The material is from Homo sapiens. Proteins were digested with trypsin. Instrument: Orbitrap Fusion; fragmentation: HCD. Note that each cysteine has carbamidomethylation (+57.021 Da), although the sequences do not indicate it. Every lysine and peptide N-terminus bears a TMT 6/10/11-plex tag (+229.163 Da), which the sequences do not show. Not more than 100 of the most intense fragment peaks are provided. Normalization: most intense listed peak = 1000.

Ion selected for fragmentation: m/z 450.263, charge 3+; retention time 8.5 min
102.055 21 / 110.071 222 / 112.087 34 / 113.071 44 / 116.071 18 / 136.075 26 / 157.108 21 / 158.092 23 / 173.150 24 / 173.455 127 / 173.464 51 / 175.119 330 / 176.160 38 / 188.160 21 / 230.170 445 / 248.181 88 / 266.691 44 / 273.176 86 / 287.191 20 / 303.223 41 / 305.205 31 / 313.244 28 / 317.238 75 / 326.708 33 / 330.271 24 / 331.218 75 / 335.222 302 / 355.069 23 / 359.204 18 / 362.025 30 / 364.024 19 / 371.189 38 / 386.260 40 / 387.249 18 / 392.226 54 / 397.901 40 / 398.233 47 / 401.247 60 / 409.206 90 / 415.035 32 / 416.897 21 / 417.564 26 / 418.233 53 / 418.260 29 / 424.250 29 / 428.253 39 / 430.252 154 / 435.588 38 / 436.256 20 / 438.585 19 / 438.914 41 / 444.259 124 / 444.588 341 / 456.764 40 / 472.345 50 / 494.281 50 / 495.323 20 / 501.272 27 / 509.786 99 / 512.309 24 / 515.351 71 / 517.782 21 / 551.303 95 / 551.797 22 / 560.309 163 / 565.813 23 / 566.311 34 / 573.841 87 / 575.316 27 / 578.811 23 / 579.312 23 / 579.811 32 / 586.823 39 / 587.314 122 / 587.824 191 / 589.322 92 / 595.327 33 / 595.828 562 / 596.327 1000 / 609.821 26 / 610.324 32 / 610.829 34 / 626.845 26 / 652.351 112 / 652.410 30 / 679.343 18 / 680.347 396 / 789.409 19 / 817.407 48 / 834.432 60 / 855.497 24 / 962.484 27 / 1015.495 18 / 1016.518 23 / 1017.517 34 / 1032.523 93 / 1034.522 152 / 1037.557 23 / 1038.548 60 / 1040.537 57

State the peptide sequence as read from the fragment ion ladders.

The precursor ion (m/z 450.263, charge 3+) has a neutral mass of 1347.767 Da.

Starting from a proton (1.007), the b series reads from the N-terminus:
b1 331.218: +330.211 = T with the terminal +229.16
b2 494.281: +163.063 = Y
b3 551.303: +57.022 = G
b4 680.347: +129.044 = E
b5 817.407: +137.060 = H
The gap from the last b ion to the whole peptide (MH+, less water) is 513.36, which corresponds to a mass that would fit K(+229.16) + R

Reading, N- to C-terminus: TYGEH<513.36> (unresolved stretches are given as masses).

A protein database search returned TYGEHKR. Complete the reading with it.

- K(tmt)R: calculated 513.359, observed 513.36
Calculated mass 1347.766 Da; observed 1347.767 Da.

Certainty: 0.99
Interpreted peaks:
  175.119 y1
  266.691 y2++
  335.222 y3++
  855.497 y5
  428.253 y5++
  509.786 y6++
  331.218 b1
  494.281 b2
  551.303 b3
  680.347 b4
  817.407 b5
  409.206 b5++
  157.108 y1-H2O
  158.092 y1-NH3
  515.351 y2-NH3
  652.410 y3-NH3
  326.708 y3-NH3++
  501.272 y6-NH3++
  303.223 a1
  652.351 a4
  789.409 a5
  444.259 precursor-H2O+++
  444.588 precursor-NH3+++
  102.055 imm. E
  110.071 imm. H
  112.087 imm. R-NH3
  136.075 imm. Y
  230.170 tag ion